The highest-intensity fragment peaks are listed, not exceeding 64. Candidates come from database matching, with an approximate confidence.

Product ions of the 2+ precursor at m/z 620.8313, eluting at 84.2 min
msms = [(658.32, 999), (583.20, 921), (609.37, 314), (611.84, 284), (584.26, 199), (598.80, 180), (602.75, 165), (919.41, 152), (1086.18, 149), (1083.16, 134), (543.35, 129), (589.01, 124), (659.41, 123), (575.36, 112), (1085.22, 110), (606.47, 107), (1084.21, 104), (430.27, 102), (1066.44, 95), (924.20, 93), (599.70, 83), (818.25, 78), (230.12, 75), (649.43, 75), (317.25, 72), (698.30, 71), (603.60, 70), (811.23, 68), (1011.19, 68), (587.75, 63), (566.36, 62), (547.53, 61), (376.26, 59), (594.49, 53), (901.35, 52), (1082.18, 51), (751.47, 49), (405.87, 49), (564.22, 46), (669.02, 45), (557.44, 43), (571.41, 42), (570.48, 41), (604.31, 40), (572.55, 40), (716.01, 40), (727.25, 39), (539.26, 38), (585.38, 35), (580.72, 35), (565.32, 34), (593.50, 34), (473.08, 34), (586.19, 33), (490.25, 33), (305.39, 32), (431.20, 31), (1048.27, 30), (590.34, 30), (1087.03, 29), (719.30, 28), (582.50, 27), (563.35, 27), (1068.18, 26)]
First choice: [TMT6plex]-SLLDC[Carbamidomethyl]TFR
Match confidence: 99%
Modifications: a TMT 6/10/11-plex tag on the N-terminus and carbamidomethylation on C5; Elemental formula: C51[13C]4H90N13[15N]O16S; Calculated mass: 1239.6484 Da; From protein: Mediator of RNA polymerase II transcription subunit 14 (MED14, O60244); Species: Homo sapiens
Fragment ions: y4 583.20, y5 698.30, y6 811.23, b1 317.25, b2 430.27, b3 543.35, b4 658.32, b6 919.41, b7 1066.44, b6-H2O 901.35, precursor-H2O^2+ 611.84, b2 iso1 431.20, y4 iso1 584.26, b4 iso1 659.41

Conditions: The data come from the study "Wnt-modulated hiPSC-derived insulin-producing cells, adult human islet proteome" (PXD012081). The biological source of the sample is Homo sapiens. Recorded for this sample: run type: fraction series; material: hiPSC-derived pancreatic endocrine cells and adult pancreatic islets (mixed in TMT pool); extract: basic pH reversed-phase peptide fraction. Digestion enzyme: trypsin. The instrument was Orbitrap Fusion, and the fragmentation method was CID. Fragment tolerance: 0.5 m/z.